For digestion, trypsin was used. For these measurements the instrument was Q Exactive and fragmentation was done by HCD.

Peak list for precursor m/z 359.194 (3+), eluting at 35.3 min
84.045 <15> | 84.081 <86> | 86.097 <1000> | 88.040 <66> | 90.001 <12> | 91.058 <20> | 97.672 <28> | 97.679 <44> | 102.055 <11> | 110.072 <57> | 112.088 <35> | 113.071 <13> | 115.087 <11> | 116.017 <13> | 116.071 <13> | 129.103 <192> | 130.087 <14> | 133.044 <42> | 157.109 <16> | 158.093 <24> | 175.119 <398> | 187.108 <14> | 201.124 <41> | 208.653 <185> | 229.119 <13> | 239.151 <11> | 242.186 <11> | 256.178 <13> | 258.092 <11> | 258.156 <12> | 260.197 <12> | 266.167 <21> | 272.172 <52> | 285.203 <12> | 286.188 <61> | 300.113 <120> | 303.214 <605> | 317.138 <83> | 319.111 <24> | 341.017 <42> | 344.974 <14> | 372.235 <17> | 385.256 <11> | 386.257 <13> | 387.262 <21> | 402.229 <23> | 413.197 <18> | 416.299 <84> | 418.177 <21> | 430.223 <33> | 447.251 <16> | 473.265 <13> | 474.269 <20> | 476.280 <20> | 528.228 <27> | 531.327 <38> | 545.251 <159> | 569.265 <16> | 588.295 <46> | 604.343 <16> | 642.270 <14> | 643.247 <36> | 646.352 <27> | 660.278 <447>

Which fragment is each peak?
175.12	y1 +R
303.21	y2 +K
416.30	y3 +L
208.65	y3^2
531.33	y4 +D
266.17	y4^2
646.35	y5 +D
317.14	b2 +C[Carbamidomethyl]R
430.22	b3 +L
545.25	b4 +D
660.28	b5 +D
157.11	y1-18
158.09	y1-17
285.20	y2-18
286.19	y2-17
300.11	b2-17
413.20	b3-17
528.23	b4-17
642.27	b5-18
643.25	b5-17
133.04	a1
402.23	a3
201.12	LD-28 internal
229.12	LD internal
242.19	LK internal
84.08	immonium K-17
86.10	immonium L/I
88.04	immonium D
112.09	immonium R-17

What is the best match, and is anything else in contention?
C[Carbamidomethyl]RLDDLKR (confidence 99%)

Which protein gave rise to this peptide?
Uncharacterized protein (LtaPh_2706400, A0A640KK59, Leishmania tarentolae), residues 725 to 732.